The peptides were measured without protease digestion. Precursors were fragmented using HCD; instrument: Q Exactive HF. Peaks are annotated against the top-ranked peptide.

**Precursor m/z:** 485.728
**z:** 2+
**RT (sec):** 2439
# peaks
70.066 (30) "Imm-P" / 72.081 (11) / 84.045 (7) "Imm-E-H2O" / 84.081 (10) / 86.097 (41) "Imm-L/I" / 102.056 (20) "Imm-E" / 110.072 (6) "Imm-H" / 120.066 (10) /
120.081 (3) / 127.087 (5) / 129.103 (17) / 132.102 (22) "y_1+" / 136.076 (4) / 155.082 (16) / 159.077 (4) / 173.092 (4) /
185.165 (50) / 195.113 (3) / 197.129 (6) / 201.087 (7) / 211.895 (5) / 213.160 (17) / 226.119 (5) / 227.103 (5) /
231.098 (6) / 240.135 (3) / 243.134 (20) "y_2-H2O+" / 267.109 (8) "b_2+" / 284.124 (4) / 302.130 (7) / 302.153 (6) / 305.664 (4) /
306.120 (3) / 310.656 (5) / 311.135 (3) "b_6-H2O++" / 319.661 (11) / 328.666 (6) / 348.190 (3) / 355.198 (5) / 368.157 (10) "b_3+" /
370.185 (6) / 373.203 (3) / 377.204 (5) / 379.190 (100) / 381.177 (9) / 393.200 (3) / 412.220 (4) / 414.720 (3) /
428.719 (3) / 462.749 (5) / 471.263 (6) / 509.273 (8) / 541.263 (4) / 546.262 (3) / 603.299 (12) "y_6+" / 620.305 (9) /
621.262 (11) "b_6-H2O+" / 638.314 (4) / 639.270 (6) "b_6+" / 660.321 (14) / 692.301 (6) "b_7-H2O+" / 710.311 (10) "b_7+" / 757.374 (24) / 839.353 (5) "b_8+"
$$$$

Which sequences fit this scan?
  HETPSSAEL (confident, 99%)

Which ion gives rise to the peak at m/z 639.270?
The peak at m/z 639.270 belongs to b_6+, i.e. the first 6 residues (HETPSS), charge 1+.

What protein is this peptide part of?
Mitochondrial intermembrane space import and assembly protein 40 (CHCHD4, Q8N4Q1), residues 20 to 28.

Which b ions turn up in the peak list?
b2, b3, b6, b7 and b8.